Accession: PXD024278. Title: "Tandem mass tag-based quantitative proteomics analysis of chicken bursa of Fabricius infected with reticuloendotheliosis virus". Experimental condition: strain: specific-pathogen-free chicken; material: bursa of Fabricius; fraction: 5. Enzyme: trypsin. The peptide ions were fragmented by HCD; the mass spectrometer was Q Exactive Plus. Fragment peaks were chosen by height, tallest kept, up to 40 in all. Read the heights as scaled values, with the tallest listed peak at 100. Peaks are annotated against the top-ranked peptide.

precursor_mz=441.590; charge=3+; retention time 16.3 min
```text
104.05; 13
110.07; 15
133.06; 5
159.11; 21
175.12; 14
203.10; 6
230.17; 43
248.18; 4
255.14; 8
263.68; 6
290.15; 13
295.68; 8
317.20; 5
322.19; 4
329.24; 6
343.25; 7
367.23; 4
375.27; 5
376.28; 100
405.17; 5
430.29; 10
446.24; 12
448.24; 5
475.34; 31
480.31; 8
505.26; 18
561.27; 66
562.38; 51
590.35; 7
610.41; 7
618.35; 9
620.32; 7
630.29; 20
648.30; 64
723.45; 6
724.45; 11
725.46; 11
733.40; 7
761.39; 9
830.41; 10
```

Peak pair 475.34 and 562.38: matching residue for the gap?
That is a gap of 87.04, so it matches serine (S) (residue mass 87.03).

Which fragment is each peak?
376.28 (y1) | 475.34 (y2) | 562.38 (y3) | 317.20 (b1) | 446.24 (b2) | 561.27 (b3) | 648.30 (b4) | 761.39 (b5) | 630.29 (b4-H2O) | 830.41 (b6-H2O) | 733.40 (a5) | 230.17 (intact tag)

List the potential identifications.
(+229.16)-SEDSLSVK(+229.16)
Confidence: confident

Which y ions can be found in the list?
y1, y2 and y3.

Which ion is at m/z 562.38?
The signal at m/z 562.38 corresponds to y3, namely the last 3 residues (SVK), charge 1+.